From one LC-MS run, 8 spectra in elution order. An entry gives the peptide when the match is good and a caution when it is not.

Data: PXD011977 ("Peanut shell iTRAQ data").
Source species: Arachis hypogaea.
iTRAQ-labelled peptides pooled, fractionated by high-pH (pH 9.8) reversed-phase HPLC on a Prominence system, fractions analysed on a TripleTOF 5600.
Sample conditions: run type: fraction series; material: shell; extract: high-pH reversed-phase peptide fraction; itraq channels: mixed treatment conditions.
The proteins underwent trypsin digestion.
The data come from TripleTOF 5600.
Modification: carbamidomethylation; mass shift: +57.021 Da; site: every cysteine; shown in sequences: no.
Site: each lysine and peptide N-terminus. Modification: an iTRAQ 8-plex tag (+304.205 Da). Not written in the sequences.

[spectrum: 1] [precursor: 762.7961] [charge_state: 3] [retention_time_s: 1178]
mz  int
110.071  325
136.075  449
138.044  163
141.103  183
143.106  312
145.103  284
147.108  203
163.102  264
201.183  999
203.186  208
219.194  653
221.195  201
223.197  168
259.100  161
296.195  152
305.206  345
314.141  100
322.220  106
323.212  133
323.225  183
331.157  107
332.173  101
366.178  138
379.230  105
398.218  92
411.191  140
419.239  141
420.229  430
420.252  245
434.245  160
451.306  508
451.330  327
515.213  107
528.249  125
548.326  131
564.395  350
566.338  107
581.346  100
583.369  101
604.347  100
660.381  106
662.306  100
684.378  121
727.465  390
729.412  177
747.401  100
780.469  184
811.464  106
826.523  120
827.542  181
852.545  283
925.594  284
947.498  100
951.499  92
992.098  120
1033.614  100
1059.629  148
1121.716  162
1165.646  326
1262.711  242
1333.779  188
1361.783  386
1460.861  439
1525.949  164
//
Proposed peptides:
1. DKPSEPVVVYLK (99%)
Matched peaks:
136.075: Y immonium
296.195: internal PVV
420.229: b1
564.395: y2
660.381: y9-H2O^2
727.465: y3
780.469: b9^2
826.523: y4
852.545: b2
925.594: y5
1121.716: y7
1165.646: b5
1262.711: b6
1333.779: a7
1361.783: b7
1460.861: b8

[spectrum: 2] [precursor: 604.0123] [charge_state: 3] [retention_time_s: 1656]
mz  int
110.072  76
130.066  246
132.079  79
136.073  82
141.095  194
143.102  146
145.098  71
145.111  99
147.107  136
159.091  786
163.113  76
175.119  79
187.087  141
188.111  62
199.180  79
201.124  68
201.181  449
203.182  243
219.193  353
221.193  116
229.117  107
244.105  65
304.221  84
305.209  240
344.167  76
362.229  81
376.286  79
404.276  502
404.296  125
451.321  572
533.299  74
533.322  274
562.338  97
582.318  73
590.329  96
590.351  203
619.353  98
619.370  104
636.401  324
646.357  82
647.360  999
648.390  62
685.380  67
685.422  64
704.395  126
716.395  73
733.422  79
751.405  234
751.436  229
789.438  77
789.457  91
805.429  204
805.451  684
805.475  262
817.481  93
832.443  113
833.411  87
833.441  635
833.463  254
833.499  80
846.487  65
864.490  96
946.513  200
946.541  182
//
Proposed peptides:
1. VEGGWILDGQK (99%)
Matched peaks:
159.091: W immonium
376.286: a1
404.276: b1
451.321: y1
533.322: b2
590.351: b3
619.370: y3-NH3
636.401: y3
647.360: b4
733.422: y4-H2O
751.436: y4
805.451: a5
833.441: b5
846.487: y5-H2O
946.541: b6

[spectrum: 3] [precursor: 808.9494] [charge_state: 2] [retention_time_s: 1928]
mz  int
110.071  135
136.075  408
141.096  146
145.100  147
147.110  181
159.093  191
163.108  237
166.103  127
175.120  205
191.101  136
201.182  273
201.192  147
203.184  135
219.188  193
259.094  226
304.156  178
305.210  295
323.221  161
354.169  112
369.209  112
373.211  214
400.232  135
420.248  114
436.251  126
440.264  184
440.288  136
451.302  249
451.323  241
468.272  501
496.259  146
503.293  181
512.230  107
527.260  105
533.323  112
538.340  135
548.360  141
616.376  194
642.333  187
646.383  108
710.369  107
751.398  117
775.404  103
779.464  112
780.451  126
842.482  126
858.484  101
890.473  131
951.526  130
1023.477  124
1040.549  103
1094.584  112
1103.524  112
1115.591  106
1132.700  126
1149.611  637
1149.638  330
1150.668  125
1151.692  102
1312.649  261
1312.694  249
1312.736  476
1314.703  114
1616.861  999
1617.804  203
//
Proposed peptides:
1. YPTSIAALSFSR (90%)
Matched peaks:
136.075: Y immonium
175.120: y1
440.288: a1
468.272: b1
496.259: y4
751.398: y7
951.526: y9
1149.638: y11

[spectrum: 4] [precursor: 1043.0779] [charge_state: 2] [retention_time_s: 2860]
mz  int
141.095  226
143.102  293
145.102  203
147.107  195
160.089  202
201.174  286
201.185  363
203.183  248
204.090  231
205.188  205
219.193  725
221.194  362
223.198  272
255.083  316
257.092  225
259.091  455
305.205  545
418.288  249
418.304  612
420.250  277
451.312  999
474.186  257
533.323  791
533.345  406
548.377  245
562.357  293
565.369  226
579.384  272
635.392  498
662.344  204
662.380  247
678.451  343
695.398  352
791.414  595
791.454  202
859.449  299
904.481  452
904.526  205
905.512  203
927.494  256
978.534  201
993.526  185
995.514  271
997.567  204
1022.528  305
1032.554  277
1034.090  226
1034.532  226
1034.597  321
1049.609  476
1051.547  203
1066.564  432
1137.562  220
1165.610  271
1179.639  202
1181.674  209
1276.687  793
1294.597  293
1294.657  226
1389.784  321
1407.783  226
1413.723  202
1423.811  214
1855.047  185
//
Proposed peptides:
1. LDEEIFNELVQK (99%)
Matched peaks:
418.304: b1
451.312: y1
533.323: b2
562.357: y2-NH3
579.384: y2
678.451: y3
791.414: b4
904.481: b5
1034.090: precursor-H2O^2
1034.597: y6
1051.547: b6
1165.610: b7
1181.674: y7
1294.657: b8
1423.811: y9

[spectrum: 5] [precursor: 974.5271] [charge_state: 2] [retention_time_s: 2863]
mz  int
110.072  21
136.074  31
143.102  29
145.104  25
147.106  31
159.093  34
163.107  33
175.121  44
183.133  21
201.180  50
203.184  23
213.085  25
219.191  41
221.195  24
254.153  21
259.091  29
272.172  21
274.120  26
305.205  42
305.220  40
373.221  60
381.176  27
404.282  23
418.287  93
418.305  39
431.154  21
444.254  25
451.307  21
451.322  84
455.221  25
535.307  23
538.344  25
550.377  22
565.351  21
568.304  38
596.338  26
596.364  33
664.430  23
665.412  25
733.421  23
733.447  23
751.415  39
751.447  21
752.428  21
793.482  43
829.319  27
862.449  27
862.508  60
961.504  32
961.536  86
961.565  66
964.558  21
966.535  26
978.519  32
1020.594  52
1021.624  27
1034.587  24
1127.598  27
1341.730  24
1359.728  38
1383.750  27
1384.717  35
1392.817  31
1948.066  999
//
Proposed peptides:
1. IFGEYGTITSAVVMR (60%)
Matched peaks:
136.074: Y immonium
175.121: y1
418.305: b1
733.421: b4-H2O
751.415: b4

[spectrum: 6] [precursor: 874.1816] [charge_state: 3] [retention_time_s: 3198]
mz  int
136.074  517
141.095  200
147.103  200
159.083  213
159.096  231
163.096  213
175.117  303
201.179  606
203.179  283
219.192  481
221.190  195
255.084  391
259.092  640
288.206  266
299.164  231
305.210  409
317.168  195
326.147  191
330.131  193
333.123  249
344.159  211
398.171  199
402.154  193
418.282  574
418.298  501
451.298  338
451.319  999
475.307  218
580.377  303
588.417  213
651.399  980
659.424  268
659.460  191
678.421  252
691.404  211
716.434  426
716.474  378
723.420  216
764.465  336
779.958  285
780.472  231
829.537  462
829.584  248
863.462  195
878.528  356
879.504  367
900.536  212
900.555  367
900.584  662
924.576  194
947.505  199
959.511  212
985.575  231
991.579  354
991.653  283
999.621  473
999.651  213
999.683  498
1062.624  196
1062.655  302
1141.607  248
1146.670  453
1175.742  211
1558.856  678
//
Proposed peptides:
1. IGLAGLAVM(+15.99)GQNLALNIAEK (99%)
Matched peaks:
333.123: internal M(+15.99)GQ
418.298: b1
451.319: y1
651.399: y3
829.537: b6
878.528: y5
900.584: b7
999.651: b8
1062.655: y7
1175.742: y8

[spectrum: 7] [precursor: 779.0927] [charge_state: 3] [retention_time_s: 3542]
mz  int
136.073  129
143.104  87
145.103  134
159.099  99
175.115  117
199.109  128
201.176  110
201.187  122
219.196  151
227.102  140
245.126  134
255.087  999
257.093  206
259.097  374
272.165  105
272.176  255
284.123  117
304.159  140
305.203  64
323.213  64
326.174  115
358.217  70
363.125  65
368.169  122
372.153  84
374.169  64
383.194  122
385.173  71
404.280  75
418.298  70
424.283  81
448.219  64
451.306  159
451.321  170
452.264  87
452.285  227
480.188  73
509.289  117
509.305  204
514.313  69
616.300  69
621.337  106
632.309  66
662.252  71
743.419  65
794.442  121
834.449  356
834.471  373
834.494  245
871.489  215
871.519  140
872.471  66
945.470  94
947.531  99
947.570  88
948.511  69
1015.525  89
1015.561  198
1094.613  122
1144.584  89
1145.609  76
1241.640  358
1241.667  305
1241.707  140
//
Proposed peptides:
1. FGPLDLFPEGSPFLLEPR (90%)
Matched peaks:
272.176: y2
284.123: internal PEG
326.174: internal PLD
358.217: internal LFP
374.169: internal FPE
383.194: internal GPLD
424.283: a1
452.285: b1
509.305: b2
621.337: y11^2
834.471: b5
871.489: y7
1015.561: y9
1094.613: b7
1144.584: y10
1241.640: y11

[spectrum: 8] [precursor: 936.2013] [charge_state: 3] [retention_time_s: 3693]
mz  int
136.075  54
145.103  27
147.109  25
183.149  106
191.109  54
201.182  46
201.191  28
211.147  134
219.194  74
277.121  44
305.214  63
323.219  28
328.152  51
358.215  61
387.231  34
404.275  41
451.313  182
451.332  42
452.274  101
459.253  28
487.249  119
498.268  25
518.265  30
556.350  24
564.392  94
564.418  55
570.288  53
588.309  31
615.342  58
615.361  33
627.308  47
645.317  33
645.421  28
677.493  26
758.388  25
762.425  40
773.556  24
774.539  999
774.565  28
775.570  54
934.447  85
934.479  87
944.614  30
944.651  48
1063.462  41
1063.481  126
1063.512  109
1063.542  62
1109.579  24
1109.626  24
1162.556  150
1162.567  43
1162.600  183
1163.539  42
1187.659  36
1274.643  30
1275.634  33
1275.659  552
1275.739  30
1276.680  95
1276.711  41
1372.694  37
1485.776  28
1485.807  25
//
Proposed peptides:
1. FYFGDEVLPLFETGIPLLK (99%)
Matched peaks:
136.075: Y immonium
305.214: cleaved tag
358.215: internal PLF
451.313: y1
452.274: b1
564.392: y2
615.342: b2
677.493: y3
762.425: b3
774.539: y4
934.447: b5
944.651: y6
1063.512: b6
1162.567: b7
1275.659: b8
1372.694: b9
1485.807: b10